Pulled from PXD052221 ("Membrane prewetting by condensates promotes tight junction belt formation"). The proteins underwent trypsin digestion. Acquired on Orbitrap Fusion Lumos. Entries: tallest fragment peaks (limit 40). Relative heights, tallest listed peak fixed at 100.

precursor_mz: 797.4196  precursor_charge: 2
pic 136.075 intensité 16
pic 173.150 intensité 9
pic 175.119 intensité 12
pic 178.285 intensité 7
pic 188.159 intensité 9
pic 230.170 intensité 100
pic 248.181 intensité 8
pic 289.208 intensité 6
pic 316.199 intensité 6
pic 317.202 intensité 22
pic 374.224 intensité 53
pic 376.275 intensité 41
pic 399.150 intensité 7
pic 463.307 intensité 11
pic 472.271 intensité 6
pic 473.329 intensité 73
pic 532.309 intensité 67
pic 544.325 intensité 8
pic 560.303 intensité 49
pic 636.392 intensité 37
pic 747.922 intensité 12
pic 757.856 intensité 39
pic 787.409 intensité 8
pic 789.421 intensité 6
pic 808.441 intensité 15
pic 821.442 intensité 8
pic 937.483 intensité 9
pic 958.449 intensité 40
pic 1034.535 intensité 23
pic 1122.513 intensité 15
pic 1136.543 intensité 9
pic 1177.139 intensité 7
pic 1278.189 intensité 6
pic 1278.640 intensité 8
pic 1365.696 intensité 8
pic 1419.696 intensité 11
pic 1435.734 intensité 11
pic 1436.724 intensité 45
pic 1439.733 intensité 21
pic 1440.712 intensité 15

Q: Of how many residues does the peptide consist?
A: A total of 10 residues.

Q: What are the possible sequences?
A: [TMT6plex]-SGWPEGDYPK[TMT6plex]
Posterior probability: 99%

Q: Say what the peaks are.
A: 376.275 [y1], 473.329 [y2], 636.392 [y3], 808.441 [y5], 937.483 [y6], 1034.535 [y7], 317.202 [b1], 374.224 [b2], 560.303 [b3], 958.449 [b7], 289.208 [a1], 532.309 [a3], 399.150 [int. PEGD], 136.075 [imm Y], 230.170 [cleaved tag]

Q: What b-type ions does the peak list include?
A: b1, b2, b3 and b7.

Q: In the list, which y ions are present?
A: y1, y2, y3, y5, y6 and y7.

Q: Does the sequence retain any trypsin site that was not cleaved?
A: There are none.

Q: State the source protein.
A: Plakophilin-2 (PKP2, A0A8C0PIH0), residues 552 to 561 (other genes whose proteins hold it: 2).